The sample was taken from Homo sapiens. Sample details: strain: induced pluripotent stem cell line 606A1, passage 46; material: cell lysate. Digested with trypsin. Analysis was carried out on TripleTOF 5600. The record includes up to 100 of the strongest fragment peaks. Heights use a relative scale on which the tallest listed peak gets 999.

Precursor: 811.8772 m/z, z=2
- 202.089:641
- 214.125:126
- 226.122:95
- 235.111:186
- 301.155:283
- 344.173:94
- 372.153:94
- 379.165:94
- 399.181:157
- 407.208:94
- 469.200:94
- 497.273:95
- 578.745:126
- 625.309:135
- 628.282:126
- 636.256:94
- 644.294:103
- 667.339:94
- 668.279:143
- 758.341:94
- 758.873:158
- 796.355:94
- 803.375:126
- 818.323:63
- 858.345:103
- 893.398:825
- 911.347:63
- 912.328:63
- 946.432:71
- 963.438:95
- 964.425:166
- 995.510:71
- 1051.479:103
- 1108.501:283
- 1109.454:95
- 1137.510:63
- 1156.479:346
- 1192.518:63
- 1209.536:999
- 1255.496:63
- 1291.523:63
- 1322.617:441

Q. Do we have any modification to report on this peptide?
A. None.

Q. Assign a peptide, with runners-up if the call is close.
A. SNVLTGSAPQQDYDK (very high)

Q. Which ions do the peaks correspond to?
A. 301.155 b3, 372.153 int. QQD, 469.200 int. PQQD, 497.273 b5-H2O, 668.279 y5, 796.355 y6, 803.375 precursor-NH3^2, 893.398 y7, 946.432 y8-H2O, 964.425 y8, 1051.479 y9, 1108.501 y10, 1192.518 y11-NH3, 1209.536 y11, 1322.617 y12

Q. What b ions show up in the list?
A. b3.

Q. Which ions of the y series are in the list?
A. y5, y6, y7, y8, y9, y10, y11 and y12.